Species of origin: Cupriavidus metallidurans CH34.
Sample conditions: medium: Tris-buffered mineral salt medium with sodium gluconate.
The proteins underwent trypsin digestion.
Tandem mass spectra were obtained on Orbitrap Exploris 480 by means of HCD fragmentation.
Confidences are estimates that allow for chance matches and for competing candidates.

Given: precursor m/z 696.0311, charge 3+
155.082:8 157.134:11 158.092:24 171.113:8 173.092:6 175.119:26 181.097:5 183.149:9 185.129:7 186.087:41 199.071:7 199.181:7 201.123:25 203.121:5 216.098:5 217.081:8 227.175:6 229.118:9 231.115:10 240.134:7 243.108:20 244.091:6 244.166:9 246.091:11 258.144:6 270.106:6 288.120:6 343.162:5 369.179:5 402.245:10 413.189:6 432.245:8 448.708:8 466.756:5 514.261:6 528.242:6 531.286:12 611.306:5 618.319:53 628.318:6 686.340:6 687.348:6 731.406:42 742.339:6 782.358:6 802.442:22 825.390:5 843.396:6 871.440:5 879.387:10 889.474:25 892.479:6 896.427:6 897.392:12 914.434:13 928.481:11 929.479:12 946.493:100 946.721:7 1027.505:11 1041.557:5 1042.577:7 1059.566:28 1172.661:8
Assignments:
| m/z | ion |
|---|---|
| 175.119 | y1 |
| 402.245 | y3 |
| 531.286 | y4 |
| 618.319 | y5 |
| 731.406 | y6 |
| 802.442 | y7 |
| 889.474 | y8 |
| 946.493 | y9 |
| 1172.661 | y11 |
| 186.087 | b2 |
| 243.108 | b3 |
| 528.242 | b6 |
| 742.339 | b8 |
| 1027.505 | b11 |
| 514.261 | y4-NH3 |
| 928.481 | y9-H2O |
| 897.392 | b10-NH3 |
| 158.092 | a2 |
| 155.082 | internal-TA-H2O |
| 157.134 | internal-AL-CO |
| 171.113 | internal-AV |
| 173.092 | internal-TA |
| 185.129 | internal-AL |
| 199.071 | internal-DT-H2O |
| 199.181 | internal-LL-CO |
| 201.123 | internal-LS |
| 216.098 | internal-GSA |
| 217.081 | internal-DT |
| 227.175 | internal-LL |
| 240.134 | internal-LGS-H2O |
| 244.091 | internal-EN |
| 258.144 | internal-LGS |
| 270.106 | internal-DTA-H2O |
| 288.120 | internal-DTA |
| 343.162 | internal-AGVD |
| 929.479 | y9-H2O 13C |
Rank 1: NAGVDAVDTALLGSALSENLR
Confidence: secure, 99%
Could also be: nothing close
Elemental formula: C87H148N26O33 | Mass error: +0.6 ppm | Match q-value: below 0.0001 | Source protein: Replication-associated recombination protein A (ycaJ, Q1LQJ6) | Location: 219-239 | Species: Cupriavidus metallidurans | Observed mass: 2085.071 Da | Residues whose order the peaks leave open: N1-A2, V4-A6, V7-D8, T9-A10, N19-L20